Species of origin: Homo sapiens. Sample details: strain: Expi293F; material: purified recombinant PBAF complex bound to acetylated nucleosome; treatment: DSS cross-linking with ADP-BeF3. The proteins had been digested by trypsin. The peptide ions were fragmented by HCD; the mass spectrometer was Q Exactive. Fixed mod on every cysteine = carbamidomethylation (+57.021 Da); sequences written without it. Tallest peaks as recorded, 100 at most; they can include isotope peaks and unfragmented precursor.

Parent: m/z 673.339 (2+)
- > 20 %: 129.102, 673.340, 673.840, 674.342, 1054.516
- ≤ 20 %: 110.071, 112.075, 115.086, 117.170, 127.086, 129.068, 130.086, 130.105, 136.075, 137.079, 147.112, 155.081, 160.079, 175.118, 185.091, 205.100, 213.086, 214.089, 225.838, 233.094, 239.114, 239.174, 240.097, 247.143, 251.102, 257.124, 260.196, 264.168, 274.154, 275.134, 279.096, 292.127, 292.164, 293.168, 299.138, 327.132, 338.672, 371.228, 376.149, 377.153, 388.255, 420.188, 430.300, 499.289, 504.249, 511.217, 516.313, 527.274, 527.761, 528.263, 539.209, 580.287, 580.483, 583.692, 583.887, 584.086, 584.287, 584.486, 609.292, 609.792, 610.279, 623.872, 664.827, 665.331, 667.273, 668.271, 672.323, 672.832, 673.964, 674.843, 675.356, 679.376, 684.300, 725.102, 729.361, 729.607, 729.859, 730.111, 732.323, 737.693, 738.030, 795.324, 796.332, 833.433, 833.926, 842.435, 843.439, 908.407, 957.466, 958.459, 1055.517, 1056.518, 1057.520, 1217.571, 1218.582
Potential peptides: {"KYPDYYQQIK": 0.99}
Formula: C64H92N14O18; Bonds covered: 9 of 9; Species: Homo sapiens; Observed mass: 1344.663 Da; Order not shown by the fragments: none
Peak annotations:
673.340: p²⁺
673.840: p²⁺ isotope
129.102: y1-H2O
674.342: p²⁺ 2nd isotope
1054.516: y8
136.075: Imm-Y
1055.517: y8 isotope
674.843: p²⁺ 3rd isotope
292.164: b2
376.149: int. YPD
527.761: y8²⁺
842.435: y6
147.112: y1
1056.518: y8 2nd isotope
609.292: y9²⁺
130.105: y1-H2O isotope
274.154: b2-H2O
1217.571: y9
528.263: y8²⁺ isotope
957.466: y7
609.792: y9²⁺ isotope
795.324: int. PDYYQQ
130.086: y1-NH3
843.439: y6 isotope
1218.582: y9 isotope
667.273: int. PDYYQ
664.827: p-NH3²⁺
371.228: y3-NH3
679.376: y5
275.134: b2-NH3
539.209: int. YPDY
499.289: y4-NH3
377.153: int. YPD isotope
516.313: y4
260.196: y2
388.255: y3
420.188: int. YQQ
137.079: Imm-Y isotope
665.331: p-NH3²⁺ isotope
796.332: int. PDYYQQ isotope
504.249: b4
293.168: b2 isotope
1057.520: y8 3rd isotope
264.168: a2
668.271: int. PDYYQ isotope